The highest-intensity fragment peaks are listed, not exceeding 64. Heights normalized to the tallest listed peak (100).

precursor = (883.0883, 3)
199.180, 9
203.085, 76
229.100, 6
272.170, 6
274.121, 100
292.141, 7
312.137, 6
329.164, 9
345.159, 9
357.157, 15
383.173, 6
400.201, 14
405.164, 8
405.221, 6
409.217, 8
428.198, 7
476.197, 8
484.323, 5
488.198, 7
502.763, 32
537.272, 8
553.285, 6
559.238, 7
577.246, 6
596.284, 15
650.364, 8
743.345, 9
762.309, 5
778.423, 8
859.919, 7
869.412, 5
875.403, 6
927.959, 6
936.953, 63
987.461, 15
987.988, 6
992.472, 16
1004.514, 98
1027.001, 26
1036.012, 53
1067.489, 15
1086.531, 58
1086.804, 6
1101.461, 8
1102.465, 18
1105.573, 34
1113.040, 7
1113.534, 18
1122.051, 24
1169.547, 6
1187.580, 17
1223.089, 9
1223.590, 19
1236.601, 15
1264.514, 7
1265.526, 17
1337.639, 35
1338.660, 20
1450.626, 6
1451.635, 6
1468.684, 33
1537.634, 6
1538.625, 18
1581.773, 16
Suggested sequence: AMAMATPTPGHLMTMTPEQLQAYR
Assignment confidence: secure, 99%
Mods: none | Molecular formula: C113H183N31O34S4 | Theoretical neutral mass: 2646.2427 Da | Organism: Nezara viridula | Observed mass: 2646.243 Da | Stretches of unproven order: A1-M2, P7-T8, P9-G10, P17-E18, A22-R24
Explained peaks: b2 203.09, b3 274.12, internal PGH 292.14, b4 405.16, internal PGHL 405.22, y3 409.22, b5 476.20, y8++ 502.76, y4 537.27, y9++ 553.29, b6-H2O 559.24, b6 577.25, y5 650.36, y6 778.42, y14++ 859.92, y16-H2O++ 927.96, y16++ 936.95, y8 1004.51, y18-H2O++ 1027.00, y18++ 1036.01, y19++ 1086.53, y9 1105.57, y20-H2O++ 1113.04, y20-NH3++ 1113.53, y20++ 1122.05, y21++ 1187.58, y22++ 1223.09, y22++ isotope 1223.59, y10 1236.60, y11 1337.64, y12 1468.68, y13 1581.77

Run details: Derived from Nezara viridula. Salivary gland proteomes of two phytophagous stink bugs, the invasive brown marmorated stink bug and the native southern green stink bug, were characterised by LC-MS/MS to compare salivary protein functions relevant to plant-insect interactions. This part of the dataset holds the southern green stink bug sample. Conditions of this sample: material: salivary glands; sex and stage: mature female; extract: soluble protein extract, trypsin digest. The protein sample was treated with trypsin for digestion. The mass spectrometer was Q Exactive Plus.